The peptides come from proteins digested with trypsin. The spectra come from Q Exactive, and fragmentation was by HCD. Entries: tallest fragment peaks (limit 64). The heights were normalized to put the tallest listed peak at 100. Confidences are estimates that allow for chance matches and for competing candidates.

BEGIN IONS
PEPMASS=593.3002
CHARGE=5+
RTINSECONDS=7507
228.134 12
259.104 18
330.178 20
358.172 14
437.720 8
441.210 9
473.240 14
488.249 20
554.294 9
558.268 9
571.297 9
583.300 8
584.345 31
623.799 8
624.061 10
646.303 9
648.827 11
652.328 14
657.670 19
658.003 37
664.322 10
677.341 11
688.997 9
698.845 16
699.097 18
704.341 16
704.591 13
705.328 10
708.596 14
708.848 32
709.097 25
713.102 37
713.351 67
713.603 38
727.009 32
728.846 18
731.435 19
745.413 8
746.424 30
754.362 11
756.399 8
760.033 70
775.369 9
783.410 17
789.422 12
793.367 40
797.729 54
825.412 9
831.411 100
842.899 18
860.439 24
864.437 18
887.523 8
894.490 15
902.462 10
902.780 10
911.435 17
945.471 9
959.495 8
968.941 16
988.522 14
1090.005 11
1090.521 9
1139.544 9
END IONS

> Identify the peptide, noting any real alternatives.
IGSNVTIVNKDHVEEADRSDQGFYIR
Confidence: very strong, 99%

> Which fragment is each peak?
259.104 is internal GSN, 358.172 is internal NKD, 441.210 is y7-NH3^2, 554.294 is b6-H2O, 571.297 is y9^2, 646.303 is y16^3, 664.322 is y11^2, 688.997 is y17^3, 727.009 is y18^3, 728.846 is y12^2, 760.033 is y19^3, 783.410 is y6, 793.367 is y13^2, 797.729 is y20^3, 831.411 is y21^3, 842.899 is y14^2, 864.437 is y22^3, 968.941 is y16^2, 1090.005 is y18^2, 1090.521 is b20^2, 1139.544 is y19^2

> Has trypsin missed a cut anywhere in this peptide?
Uncut after K10 and R18; total 2.